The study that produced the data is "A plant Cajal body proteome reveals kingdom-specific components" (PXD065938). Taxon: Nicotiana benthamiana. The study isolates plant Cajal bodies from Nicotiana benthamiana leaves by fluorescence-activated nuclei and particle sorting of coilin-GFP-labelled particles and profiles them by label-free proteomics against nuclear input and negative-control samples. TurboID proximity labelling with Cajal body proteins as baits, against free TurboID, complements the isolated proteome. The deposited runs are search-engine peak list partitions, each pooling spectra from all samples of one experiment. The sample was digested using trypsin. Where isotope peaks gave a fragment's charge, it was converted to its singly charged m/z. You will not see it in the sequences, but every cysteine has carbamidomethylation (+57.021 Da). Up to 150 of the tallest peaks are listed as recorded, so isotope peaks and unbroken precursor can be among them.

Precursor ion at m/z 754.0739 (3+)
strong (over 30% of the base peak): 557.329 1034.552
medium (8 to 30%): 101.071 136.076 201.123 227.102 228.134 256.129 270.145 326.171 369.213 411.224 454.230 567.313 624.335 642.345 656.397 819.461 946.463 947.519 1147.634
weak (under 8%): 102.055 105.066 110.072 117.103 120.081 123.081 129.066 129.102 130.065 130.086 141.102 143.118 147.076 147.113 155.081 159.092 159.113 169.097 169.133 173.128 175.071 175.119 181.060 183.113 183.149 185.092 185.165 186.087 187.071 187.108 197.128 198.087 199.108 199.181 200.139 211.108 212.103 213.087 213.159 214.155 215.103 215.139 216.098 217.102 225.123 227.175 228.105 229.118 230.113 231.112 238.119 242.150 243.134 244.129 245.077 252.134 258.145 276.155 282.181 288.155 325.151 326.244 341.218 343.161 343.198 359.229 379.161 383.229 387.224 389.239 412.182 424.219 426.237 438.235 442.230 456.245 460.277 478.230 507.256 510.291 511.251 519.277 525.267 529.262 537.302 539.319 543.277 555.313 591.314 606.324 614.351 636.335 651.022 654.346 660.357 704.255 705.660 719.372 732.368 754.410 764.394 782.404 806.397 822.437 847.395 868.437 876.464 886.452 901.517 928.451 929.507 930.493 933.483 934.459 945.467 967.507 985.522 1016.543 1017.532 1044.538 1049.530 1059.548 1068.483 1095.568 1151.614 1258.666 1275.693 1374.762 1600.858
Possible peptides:
* LSSVSSVPEVQLSQYVPALEK (confident, 99%)
Monoisotopic mass: 2259.1998 Da
Precursor error: +0.0 ppm
Explained intensity: 73%
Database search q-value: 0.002
Precursor neutral mass: 2259.200 Da
Residues whose order the peaks leave open: L1-S2, S5-V7, P8-E9
Fragment matches: 557.329 y5, 1034.552 y9, 819.461 y7, 656.397 y6, 227.102 internal PE, 454.230 internal PEVQ, 326.171 internal VPE, 1147.634 y10, 270.145 b3-H2O, 201.123 b2, 411.224 internal PALE, 642.345 b7-H2O, 567.313 internal PEVQL, 101.071 Imm-Q, 369.213 b4-H2O, 228.134 internal VQ, 947.519 y8, 136.076 Imm-Y, 276.155 y2, 147.113 y1, 389.239 y3, 129.102 y1-H2O, 216.098 internal SQ, 930.493 y8-NH3, 199.108 internal PE-CO, 282.181 internal PAL, 539.319 y5-H2O, 1600.858 y14, 173.128 a2, 169.097 internal PA, 187.108 internal SV, 886.452 b9, 1275.693 y11, 243.134 internal LE, 258.145 y2-H2O, 341.218 internal VQL, 660.357 b7, 379.161 internal SQY, 130.086 y1-NH3, 159.113 internal SV-CO, 543.277 b6-H2O, 242.150 internal QL, 1374.762 y12, 183.113 b2-H2O, 288.155 b3, 460.277 y4, 215.139 internal LE-CO, 478.230 internal SQYV, 654.346 internal PEVQLS, 387.224 b4, 456.245 b5-H2O, 102.055 Imm-E, 967.507 b10-H2O, 141.102 internal PA-CO, 1258.666 y11-NH3, 359.229 a4, 229.118 internal EV, 197.128 internal VP, 228.105 internal PE isotope, 200.139 internal VQ-CO, 147.076 internal SS-CO, 169.133 internal VP-CO, 1016.543 y9-H2O, 211.108 internal EV-H2O, 1095.568 b11-H2O, 198.087 internal SQ-H2O, 214.155 internal QL-CO, 985.522 b10, 868.437 b9-H2O, 225.123 internal LE-H2O, 929.507 y8-H2O, 175.071 internal SS, 217.102 internal SQ isotope, 1017.532 y9-NH3